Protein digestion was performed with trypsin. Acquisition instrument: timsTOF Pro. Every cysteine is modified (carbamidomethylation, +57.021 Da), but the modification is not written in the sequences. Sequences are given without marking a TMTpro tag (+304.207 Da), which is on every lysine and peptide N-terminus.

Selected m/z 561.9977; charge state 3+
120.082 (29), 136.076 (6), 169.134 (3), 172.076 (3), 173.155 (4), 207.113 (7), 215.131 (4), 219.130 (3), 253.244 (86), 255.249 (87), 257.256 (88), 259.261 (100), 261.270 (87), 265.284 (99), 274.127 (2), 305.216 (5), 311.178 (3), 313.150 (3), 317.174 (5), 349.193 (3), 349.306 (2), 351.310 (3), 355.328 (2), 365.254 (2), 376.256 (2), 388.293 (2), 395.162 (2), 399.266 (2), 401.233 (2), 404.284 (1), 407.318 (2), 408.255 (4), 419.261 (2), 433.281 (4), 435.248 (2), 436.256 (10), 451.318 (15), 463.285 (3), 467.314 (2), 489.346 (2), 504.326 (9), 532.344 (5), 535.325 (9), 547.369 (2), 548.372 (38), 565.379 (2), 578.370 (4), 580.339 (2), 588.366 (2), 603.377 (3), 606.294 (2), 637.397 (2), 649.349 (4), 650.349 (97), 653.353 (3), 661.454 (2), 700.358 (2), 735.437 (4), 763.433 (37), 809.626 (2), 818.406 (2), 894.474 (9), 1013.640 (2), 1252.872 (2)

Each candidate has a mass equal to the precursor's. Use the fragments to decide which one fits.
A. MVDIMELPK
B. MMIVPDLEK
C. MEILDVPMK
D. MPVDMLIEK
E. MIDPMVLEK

A = MVDIMELPK. Ion matches (b and y): 8 for A, 2 for B, 2 for C, 2 for D and 2 for E.

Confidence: 90%
Fragment matches: 305.216 whole tag, 408.255 a(1), 436.256 b(1), 451.318 y(1), 535.325 b(2), 548.372 y(2), 650.349 b(3), 661.454 y(3), 735.437 a(4), 763.433 b(4), 894.474 b(5)